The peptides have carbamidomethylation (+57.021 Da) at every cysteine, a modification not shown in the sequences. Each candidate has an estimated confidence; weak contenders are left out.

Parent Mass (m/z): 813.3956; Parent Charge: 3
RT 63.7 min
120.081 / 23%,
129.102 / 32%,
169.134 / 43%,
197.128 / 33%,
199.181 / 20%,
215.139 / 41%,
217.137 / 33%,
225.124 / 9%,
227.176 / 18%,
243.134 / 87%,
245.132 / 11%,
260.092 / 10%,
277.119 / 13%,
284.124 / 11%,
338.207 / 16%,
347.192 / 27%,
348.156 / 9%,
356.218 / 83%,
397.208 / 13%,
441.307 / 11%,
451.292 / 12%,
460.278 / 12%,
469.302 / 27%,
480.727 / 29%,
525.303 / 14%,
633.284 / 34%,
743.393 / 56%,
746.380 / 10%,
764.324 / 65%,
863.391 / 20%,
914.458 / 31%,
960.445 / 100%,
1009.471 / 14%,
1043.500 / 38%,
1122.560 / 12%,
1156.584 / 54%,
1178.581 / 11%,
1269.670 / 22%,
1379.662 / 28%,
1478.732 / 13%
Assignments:
633.284 → y6
764.324 → y7 +M
863.391 → y8 +V
960.445 → y9 +P
480.727 → y9²⁺
245.132 → b2 +ML
1009.471 → b9
1122.560 → b10 +I
1379.662 → b13 +EAG
1478.732 → b14 +V
129.102 → y1-H2O
217.137 → a2
Proposed peptides: {"MLDDLGVHQIEAGVPVMGGDEQK": "probable, 90%"}
Residues the ladder does not order: M1-L2, D3-Q9, E11-G13, G18-K23

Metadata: Proteins were digested with trypsin. MS instrument: Orbitrap Exploris 480 | fragmentation: HCD.